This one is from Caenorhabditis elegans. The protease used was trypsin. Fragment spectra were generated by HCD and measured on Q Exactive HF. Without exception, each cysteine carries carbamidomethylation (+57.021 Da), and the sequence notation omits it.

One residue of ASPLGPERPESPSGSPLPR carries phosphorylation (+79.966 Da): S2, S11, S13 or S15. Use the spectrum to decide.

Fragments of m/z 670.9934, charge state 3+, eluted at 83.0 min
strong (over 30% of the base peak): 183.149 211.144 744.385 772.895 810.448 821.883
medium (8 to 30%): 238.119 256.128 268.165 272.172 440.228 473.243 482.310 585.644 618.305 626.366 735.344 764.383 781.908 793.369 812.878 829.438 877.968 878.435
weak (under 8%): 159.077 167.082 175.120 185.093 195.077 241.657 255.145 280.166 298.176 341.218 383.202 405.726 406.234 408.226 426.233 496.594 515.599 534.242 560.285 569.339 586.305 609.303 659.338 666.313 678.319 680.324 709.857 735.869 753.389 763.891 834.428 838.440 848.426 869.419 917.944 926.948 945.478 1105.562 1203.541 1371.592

The site of modification is S11; the peptide is ASPLGPERPES[+79.9663]PSGSPLPR. The site that agrees with y8^2 at 405.726 and y8 at 810.448 is S11 and not S13. For y5 at 569.339, y6 at 626.366 and y8 at 810.448, S11 gives a match and placement on S15 gives none. The ion evidence from y14^2 at 793.369, y15^2 at 821.883 and y16^2 at 878.435 matches a modified S11 and not a modification on S2.

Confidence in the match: firm
Marked peaks:
mz,ion
175.120,y1
272.172,y2
482.310,y4
241.657,y4^2
569.339,y5
626.366,y6
810.448,y8
405.726,y8^2
1203.541,y11
680.324,y12^2
793.369,y14^2
821.883,y15^2
878.435,y16^2
926.948,y17^2
618.305,y17^3
159.077,b2
256.128,b3
426.233,b5
255.145,y2-NH3
1105.562,y11-H3PO4
744.385,y14-H3PO4^2
772.895,y15-H3PO4^2
812.878,y15-H2O^2
829.438,y16-H3PO4^2
869.419,y16-H2O^2
877.968,y17-H3PO4^2
917.944,y17-H2O^2
238.119,b3-H2O
408.226,b5-H2O
167.082,int(SP-H2O)
183.149,int(PL-CO)
185.093,int(SP)
211.144,int(PL)
268.165,int(PLG)
280.166,int(SPL-H2O)
298.176,int(SPL)
383.202,int(PER)
440.228,int(GPER)
609.303,int(PERPE)